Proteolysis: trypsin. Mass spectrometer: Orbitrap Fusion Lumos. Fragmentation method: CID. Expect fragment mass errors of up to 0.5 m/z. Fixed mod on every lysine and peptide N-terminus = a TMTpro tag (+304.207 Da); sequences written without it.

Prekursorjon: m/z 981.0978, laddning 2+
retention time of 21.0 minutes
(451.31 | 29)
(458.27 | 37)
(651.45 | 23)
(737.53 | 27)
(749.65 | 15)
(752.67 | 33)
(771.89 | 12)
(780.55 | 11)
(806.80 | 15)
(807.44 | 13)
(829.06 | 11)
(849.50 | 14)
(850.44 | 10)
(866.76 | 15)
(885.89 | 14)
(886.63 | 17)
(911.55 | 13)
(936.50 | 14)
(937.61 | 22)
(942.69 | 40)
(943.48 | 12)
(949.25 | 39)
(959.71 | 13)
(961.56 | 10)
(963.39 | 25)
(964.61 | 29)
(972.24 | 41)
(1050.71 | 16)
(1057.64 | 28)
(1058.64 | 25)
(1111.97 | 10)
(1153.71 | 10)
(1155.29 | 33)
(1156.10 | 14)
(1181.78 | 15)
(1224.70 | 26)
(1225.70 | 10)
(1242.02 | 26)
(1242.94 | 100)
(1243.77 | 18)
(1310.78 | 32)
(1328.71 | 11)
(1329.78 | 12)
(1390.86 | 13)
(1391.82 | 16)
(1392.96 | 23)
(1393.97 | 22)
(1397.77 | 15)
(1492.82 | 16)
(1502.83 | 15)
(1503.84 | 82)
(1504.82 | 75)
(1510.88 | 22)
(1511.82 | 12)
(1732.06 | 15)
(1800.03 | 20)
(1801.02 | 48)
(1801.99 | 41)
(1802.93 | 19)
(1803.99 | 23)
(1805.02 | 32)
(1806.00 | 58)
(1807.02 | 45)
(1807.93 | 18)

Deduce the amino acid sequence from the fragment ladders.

Precursor: m/z 981.0978; charge: 2+; neutral mass: 1960.181 Da.

y ions in order from the C-terminus, measured from water plus a proton (19.018):
y1 451.31: +432.29 = K(+304.21)
y3 651.45: +200.14 = a gap that fits A + E, or C + P, or L/I + S, or T + V (order open)
y5 911.55: +260.10 = a gap that fits E + M, or F + L/I, or L/I + M(+15.99), or P + Y (order open)
y7 1153.71: +242.16 = a gap that fits E + L/I, or N + Q (order open)
y8 1224.70: +70.99 = A
Final y -> MH+: 736.49 = K(+304.21) with the terminal +304.21

For the b series, read from the N-terminus and start from a proton (1.007):
b1 737.53: +736.52 = K(+304.21) with the terminal +304.21
b3 937.61: +200.08 = a gap that fits A + E, or C + P, or L/I + S, or T + V (order open)
b4 1050.71: +113.10 = L/I
b5 1181.78: +131.07 = M
b6 1310.78: +129.00 = E
b7 1397.77: +86.99 = S
b8 1510.88: +113.11 = L/I
Between the last b ion and the whole peptide (MH+ - H2O): 432.30 = K(+304.21)

Given the precursor mass, the b ion at 937.61 and the y ion at 1153.71 break bonds that are 129.12 apart: E

matched_peptide = KAEIMESIK; calculated_mass = 1960.185 Da. These steps cannot tell L from I.

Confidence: 0.99
Fragment ions: 972.24 is precursor-H2O²⁺, 1310.78 is b6, 451.31 is y1, 737.53 is b1, 1224.70 is y8, 651.45 is y3, 937.61 is b3, 1510.88 is b8, 1050.71 is b4, 1492.82 is b8-H2O, 1397.77 is b7, 1181.78 is b5, 911.55 is y5, 1511.82 is b8 iso1, 780.55 is y4 or a2, 1153.71 is y7, 1225.70 is y8 iso1